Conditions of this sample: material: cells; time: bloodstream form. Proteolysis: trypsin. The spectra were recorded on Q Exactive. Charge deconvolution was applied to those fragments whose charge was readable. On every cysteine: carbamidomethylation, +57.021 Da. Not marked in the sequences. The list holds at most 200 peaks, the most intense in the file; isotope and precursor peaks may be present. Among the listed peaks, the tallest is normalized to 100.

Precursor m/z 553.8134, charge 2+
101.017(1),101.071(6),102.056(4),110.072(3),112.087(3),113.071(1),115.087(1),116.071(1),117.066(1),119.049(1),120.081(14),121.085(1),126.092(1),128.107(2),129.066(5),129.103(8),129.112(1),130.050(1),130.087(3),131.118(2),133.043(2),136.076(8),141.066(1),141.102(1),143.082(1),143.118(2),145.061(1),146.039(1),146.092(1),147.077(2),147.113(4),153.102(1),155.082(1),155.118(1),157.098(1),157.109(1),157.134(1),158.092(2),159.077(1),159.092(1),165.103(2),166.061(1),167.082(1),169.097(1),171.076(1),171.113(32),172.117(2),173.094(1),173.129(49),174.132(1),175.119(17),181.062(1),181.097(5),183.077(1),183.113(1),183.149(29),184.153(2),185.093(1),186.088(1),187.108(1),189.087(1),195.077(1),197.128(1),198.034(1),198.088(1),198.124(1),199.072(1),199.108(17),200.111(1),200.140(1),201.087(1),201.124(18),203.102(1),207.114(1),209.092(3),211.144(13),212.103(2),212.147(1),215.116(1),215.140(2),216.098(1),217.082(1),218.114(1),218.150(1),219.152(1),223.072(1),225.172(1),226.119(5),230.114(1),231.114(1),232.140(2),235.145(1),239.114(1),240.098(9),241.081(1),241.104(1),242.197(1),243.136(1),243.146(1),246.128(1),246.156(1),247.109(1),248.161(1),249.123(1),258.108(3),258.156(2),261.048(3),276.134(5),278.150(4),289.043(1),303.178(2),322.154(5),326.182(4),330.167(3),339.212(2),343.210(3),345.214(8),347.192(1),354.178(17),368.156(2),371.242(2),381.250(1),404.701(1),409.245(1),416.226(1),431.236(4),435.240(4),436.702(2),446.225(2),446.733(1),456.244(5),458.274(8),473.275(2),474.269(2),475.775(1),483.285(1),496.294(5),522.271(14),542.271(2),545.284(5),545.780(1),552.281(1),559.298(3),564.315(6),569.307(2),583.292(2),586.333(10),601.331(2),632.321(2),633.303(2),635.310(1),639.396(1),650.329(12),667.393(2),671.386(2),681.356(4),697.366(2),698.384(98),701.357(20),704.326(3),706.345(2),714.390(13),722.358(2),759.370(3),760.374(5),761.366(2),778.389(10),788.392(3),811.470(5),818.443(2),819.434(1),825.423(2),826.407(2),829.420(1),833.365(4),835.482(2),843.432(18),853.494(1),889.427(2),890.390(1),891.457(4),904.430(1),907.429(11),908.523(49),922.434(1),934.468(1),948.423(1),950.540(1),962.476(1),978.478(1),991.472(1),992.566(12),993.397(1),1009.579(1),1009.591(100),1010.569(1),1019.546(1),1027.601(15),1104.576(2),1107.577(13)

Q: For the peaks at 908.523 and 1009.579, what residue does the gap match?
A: Gap: 101.056 | Match: threonine (T) | Residue mass: 101.048

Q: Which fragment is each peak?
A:
ion	m/z
y1 +K	147.113
y2 +T	248.161
y3 +P	345.214
y4 +Q	473.275
y5 +Q	601.331
y6 +P	698.384
y7 +L	811.470
y8 +P	908.523
y9 +T	1009.579
b2 +PT	199.108
b4 +PL	409.245
y1-H2O	129.103
y1-NH3	130.087
y4-NH3	456.244
y6-NH3	681.356
b2-H2O	181.097
b3-H2O	278.150
a2	171.113
a4	381.250
internal-PQQ	354.178
internal-PQQPT	552.281
internal-PLPQQ	564.315
imm(Q)	101.071
a2 iso1	172.117
b2 iso1	200.111

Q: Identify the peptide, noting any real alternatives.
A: PTPLPQQPTK
Confidence: almost certain

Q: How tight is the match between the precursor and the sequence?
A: Expected m/z 553.8139; deviation -0.8 ppm.

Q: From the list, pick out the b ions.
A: b2 and b4.